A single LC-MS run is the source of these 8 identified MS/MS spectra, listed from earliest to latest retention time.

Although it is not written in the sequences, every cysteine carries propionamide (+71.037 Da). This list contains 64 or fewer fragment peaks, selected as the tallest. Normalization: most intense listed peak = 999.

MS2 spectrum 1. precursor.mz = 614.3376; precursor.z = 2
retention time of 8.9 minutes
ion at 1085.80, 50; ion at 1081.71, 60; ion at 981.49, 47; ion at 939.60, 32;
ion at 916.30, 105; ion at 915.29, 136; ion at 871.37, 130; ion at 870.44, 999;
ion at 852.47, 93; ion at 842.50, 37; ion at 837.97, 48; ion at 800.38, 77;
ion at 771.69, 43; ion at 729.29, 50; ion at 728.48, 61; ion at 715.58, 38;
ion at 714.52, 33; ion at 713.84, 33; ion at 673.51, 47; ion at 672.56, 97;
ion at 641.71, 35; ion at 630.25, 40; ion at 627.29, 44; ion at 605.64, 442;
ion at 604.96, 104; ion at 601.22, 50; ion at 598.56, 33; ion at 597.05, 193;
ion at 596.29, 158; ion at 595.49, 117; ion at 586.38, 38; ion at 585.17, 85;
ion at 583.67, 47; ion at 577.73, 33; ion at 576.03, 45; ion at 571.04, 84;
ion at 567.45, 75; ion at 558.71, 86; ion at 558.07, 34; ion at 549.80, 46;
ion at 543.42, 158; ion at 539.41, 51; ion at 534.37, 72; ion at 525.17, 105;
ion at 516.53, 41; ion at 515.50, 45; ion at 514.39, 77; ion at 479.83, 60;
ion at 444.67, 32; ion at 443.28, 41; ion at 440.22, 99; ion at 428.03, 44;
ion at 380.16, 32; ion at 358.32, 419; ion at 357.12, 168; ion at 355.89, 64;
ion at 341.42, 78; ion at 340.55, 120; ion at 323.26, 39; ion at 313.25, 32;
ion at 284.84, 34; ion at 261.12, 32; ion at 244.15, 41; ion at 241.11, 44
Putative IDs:
#1 AAGIDKASGVPNK [high, 99%]
Precursor mass error: -1.0 ppm
Explained intensity: 54%
Residues whose order the peaks leave open: G3-I4, G9-V10
Matched peaks:
- 261.12: y2
- 358.32: y3
- 514.39: y5
- 601.22: y6
- 672.56: y7
- 800.38: y8
- 915.29: y9
- 543.42: y11++
- 313.25: b4
- 627.29: b7
- 714.52: b8
- 870.44: b10
- 1081.71: b12
- 244.15: y2-NH3
- 440.22: y4-NH3
- 539.41: b6-NH3
- 852.47: b10-H2O
- 842.50: a10
- 939.60: a11
- 605.64: precursor-H2O++
- 673.51: y7 iso1
- 871.37: b10 iso1

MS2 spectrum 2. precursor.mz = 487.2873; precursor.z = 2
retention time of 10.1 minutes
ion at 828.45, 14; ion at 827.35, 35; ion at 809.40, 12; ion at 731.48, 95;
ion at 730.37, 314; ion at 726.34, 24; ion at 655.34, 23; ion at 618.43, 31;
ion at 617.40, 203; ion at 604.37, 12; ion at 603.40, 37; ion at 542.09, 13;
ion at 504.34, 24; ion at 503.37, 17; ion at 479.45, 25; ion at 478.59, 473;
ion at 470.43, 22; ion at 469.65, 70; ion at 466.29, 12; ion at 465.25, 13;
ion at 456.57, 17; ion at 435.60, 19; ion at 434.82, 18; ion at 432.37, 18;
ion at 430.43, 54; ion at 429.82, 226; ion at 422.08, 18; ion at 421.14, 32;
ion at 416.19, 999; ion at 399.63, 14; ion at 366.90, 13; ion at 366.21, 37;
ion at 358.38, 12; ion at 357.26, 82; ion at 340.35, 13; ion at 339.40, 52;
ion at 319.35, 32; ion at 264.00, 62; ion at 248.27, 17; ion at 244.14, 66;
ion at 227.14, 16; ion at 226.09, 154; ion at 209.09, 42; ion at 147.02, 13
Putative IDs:
#1 DKINAIATK [high, 99%]
Precursor mass error: -0.4 ppm
Explained intensity: 50%
Residues whose order the peaks leave open: N4-I6
Matched peaks:
- 617.40: y6
- 730.37: y7
- 429.82: y8++
- 244.14: b2
- 357.26: b3
- 655.34: b6
- 726.34: b7
- 827.35: b8
- 226.09: b2-H2O
- 478.59: precursor-H2O++
- 358.38: b3 iso1
- 618.43: y6 iso1
- 731.48: y7 iso1
- 828.45: b8 iso1

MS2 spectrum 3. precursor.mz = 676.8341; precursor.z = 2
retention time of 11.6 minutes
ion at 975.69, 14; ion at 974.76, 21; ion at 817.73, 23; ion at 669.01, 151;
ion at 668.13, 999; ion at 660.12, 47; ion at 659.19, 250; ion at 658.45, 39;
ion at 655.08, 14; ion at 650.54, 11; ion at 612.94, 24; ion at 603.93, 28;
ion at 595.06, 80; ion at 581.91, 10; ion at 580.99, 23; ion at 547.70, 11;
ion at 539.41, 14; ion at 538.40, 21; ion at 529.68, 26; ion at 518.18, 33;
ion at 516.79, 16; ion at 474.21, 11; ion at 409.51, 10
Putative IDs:
#1 QYEDRYHTIK [fairly high, 90%]
Precursor mass error: +1.2 ppm
Explained intensity: 56%
Residues whose order the peaks leave open: Y2-K10
Matched peaks:
- 612.94: y9++
- 518.18: b4-H2O
- 668.13: precursor-H2O++

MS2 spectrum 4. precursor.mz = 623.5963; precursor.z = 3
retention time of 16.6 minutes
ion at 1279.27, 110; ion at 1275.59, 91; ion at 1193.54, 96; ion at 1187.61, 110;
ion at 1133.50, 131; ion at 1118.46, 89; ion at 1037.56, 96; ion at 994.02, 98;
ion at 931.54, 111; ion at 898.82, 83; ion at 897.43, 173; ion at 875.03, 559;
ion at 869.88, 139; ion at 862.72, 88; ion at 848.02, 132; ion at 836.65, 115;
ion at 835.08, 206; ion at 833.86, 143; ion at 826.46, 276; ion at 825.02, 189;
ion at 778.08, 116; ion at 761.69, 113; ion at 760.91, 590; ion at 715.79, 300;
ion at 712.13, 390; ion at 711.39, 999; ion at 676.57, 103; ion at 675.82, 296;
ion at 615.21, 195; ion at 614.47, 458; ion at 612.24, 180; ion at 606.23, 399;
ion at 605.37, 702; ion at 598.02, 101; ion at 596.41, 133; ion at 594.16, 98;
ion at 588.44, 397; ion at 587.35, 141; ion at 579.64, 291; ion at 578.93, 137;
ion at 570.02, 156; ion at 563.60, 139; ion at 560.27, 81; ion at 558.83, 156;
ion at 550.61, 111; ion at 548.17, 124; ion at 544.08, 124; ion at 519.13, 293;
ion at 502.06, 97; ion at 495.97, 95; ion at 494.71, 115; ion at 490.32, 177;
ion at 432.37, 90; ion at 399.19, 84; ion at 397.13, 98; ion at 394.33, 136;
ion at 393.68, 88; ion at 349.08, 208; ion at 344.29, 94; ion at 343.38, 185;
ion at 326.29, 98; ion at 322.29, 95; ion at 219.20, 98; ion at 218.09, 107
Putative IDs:
#1 CCVAGCEDAKVDEDAK [high, 99%]
Precursor mass error: -4.3 ppm
Explained intensity: 34%
Residues whose order the peaks leave open: G5-C6, A9-D14, A15-K16
Matched peaks:
- 218.09: y2
- 875.03: y8
- 495.97: y9++
- 560.27: y10++
- 675.82: y12++
- 711.39: y13++
- 760.91: y14++
- 848.02: y15++
- 349.08: b2
- 519.13: b4
- 994.02: b8
- 826.46: b14++
- 588.44: b10-H2O++ or b10-NH3++

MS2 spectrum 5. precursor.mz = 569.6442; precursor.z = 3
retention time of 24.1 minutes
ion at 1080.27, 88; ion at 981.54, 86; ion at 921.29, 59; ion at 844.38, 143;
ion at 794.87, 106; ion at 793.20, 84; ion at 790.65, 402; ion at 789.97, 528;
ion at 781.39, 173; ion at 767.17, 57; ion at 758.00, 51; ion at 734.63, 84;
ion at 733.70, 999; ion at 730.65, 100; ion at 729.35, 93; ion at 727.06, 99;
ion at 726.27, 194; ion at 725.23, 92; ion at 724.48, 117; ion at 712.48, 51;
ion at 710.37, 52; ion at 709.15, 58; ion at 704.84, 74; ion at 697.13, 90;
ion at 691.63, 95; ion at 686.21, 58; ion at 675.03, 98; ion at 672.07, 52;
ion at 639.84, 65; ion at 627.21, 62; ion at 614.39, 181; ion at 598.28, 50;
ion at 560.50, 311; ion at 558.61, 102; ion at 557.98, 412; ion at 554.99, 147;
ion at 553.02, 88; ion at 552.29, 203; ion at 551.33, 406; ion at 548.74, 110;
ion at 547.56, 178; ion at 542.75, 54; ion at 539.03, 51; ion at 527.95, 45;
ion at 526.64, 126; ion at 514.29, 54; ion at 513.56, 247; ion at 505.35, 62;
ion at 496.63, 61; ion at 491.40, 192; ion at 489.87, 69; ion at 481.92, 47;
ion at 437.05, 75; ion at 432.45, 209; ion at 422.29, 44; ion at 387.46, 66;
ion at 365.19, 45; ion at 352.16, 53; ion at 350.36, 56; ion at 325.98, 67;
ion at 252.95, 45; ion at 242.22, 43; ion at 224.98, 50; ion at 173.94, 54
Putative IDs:
#1 KIGQTVVHDDTPQIR [high, 99%]
Precursor mass error: -0.2 ppm
Explained intensity: 42%
Residues whose order the peaks leave open: Q4-V6, P12-I14
Matched peaks:
- 513.56: y4
- 614.39: y5
- 729.35: y6
- 844.38: y7
- 981.54: y8
- 491.40: y8++
- 704.84: y12++
- 733.70: y13++
- 789.97: y14++
- 242.22: b2
- 627.21: b6
- 726.27: b7
- 432.45: b8++
- 489.87: b9++
- 547.56: b10++
- 767.17: b14++
- 724.48: y13-H2O++

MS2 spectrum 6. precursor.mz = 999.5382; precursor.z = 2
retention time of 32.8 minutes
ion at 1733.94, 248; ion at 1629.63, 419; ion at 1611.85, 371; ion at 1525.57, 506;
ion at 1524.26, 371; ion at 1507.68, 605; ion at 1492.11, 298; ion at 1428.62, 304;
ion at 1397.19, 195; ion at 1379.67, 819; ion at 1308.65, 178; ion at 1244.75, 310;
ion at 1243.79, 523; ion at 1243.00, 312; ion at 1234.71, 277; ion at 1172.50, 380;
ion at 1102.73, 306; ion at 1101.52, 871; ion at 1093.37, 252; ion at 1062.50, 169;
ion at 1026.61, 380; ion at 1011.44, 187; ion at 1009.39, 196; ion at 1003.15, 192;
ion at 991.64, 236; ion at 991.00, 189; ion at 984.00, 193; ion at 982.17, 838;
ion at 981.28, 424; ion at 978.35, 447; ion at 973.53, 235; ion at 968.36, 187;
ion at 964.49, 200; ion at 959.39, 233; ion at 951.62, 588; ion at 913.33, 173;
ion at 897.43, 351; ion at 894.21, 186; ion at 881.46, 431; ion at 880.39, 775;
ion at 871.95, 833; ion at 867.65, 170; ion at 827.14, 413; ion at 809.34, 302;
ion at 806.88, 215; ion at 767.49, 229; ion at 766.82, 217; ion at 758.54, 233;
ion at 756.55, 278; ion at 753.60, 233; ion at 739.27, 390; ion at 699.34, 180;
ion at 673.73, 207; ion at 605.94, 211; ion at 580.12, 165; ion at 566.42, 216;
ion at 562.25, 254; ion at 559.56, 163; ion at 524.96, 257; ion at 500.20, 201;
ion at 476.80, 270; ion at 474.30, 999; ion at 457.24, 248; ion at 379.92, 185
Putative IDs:
#1 AAILNSANAAAANTAAKPETK [high, 99%]
Precursor mass error: +3.8 ppm
Explained intensity: 31%
Residues whose order the peaks leave open: A1-I3, A7-N8, N13-K17, P18-K21
Matched peaks:
- 474.30: y4
- 959.39: y9
- 1101.52: y11
- 1172.50: y12
- 1243.79: y13
- 1428.62: y15
- 758.54: y16++
- 1629.63: y17
- 871.95: y18++
- 897.43: b10
- 968.36: b11
- 457.24: y4-NH3
- 809.34: b9-NH3
- 1308.65: b15-NH3
- 1733.94: b19-NH3
- 1244.75: y13 iso1

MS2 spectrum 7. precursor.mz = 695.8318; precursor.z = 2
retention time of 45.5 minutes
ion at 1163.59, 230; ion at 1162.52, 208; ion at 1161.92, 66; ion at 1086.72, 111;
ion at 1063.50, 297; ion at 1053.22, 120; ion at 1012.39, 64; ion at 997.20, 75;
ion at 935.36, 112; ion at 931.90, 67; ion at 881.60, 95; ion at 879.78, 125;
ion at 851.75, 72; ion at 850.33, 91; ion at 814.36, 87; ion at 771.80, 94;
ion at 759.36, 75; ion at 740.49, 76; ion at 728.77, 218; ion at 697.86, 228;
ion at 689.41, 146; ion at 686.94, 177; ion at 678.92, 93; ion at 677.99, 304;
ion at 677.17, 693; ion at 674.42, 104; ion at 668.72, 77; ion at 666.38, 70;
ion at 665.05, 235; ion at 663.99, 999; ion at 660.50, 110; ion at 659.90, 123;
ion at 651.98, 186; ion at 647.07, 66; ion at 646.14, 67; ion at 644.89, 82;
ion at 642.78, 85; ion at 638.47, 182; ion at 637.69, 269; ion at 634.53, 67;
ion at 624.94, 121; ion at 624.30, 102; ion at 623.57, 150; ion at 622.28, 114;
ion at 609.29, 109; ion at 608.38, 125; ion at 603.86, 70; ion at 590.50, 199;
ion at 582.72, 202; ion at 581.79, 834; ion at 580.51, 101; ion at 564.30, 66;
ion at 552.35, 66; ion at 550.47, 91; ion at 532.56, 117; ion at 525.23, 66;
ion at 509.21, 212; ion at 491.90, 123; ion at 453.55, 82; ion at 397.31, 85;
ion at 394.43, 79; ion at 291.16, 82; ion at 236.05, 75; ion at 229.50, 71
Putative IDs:
#1 VEVM[Oxidation]DYEAYKK [high, 99%]
Precursor mass error: +0.3 ppm
Explained intensity: 20%
Residues whose order the peaks leave open: V1-E2, M4-E7, A8-K11
Matched peaks:
- 509.21: y4
- 1063.50: y8
- 532.56: y8++
- 1162.52: y9
- 581.79: y9++
- 935.36: b8-H2O
- 686.94: precursor-H2O++

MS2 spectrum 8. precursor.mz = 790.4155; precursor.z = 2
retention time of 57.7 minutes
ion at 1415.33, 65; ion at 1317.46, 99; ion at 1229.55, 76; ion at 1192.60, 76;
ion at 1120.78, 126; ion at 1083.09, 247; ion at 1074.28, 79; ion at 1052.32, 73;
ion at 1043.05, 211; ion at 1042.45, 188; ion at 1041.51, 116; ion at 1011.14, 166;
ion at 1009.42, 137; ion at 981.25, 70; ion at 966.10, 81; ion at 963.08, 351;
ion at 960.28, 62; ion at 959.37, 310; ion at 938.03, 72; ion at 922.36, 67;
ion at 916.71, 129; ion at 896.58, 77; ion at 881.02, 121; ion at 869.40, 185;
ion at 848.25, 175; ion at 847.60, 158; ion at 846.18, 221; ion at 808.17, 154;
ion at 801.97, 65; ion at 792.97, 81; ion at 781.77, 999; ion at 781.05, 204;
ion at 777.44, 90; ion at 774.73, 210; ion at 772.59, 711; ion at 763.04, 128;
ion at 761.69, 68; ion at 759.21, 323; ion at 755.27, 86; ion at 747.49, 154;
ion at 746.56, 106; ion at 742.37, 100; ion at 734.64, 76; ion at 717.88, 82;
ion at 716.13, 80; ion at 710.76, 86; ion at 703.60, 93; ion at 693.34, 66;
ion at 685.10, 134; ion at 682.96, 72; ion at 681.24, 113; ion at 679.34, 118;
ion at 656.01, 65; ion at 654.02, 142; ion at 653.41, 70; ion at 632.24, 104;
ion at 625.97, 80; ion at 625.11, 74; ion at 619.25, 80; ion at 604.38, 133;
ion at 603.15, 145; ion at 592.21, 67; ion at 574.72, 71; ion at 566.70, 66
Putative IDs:
#1 EYAEKLVTAEEAVK [fairly high, 90%]
Precursor mass error: +1.5 ppm
Explained intensity: 22%
Residues whose order the peaks leave open: E1-K5, T8-K14
Matched peaks:
- 747.49: y7
- 846.18: y8
- 959.37: y9
- 603.15: b5-H2O
- 716.13: b6-H2O
- 1317.46: b12-NH3
- 781.77: precursor-H2O++
- 960.28: y9 iso1

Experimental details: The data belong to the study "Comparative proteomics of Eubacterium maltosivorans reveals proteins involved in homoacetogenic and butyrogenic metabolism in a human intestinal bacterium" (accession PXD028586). Sample from Eubacterium maltosivorans. The sample: material: cells; time: late exponential phase. Enzymatic digestion was performed using trypsin. Setup: LTQ Orbitrap, CID. Expect fragment mass errors of up to 0.5 m/z.